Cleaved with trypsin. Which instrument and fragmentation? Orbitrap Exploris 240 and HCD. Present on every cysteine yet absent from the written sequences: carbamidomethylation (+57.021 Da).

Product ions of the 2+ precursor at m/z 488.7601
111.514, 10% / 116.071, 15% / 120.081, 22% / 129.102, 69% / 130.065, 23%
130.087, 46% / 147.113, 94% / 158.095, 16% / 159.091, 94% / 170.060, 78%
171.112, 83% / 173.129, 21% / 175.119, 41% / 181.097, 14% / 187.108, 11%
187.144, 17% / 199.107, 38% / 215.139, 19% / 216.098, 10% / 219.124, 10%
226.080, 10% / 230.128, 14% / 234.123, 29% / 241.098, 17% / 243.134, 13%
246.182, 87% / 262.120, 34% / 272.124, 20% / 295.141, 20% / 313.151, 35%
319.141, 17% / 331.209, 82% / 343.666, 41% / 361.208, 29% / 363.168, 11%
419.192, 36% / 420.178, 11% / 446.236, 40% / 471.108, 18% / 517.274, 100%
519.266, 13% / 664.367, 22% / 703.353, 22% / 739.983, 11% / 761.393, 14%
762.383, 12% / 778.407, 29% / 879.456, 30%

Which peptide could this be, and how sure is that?
PTNFGVDVK (99%)

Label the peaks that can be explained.
120.081 [Imm-F], 129.102 [y1-H2O], 130.087 [y1-NH3], 147.113 [y1], 171.112 [a2], 181.097 [b2-H2O], 199.107 [b2], 246.182 [y2], 272.124 [GVD internal], 295.141 [b3-H2O], 313.151 [b3], 319.141 [NFG internal], 361.208 [y3], 363.168 [TNF internal], 419.192 [FGVD internal], 664.367 [y6], 778.407 [y7], 879.456 [y8]

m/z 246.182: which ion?
The ion at m/z 246.182 is y2, corresponding to the last 2 residues (VK), charge 1+.